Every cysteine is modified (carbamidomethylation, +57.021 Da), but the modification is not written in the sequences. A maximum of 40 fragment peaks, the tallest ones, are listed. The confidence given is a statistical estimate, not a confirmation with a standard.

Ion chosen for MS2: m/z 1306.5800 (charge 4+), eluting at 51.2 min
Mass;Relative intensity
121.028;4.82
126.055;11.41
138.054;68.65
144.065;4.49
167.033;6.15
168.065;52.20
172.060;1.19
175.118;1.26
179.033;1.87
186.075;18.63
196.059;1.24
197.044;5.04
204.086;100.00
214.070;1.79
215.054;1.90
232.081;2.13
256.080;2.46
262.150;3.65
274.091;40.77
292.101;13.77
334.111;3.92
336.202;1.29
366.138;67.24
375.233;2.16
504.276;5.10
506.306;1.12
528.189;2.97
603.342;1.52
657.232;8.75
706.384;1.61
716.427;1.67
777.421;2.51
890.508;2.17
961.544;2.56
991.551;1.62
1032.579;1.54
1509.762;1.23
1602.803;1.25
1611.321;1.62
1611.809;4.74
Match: none found

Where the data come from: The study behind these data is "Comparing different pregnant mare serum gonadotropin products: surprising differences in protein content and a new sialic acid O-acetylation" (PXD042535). The specimen is from Equus caballus. Sample conditions: material: pregnant mare serum gonadotropin product; product: company A. Protein cleavage by trypsin. Instrument used: Q Exactive.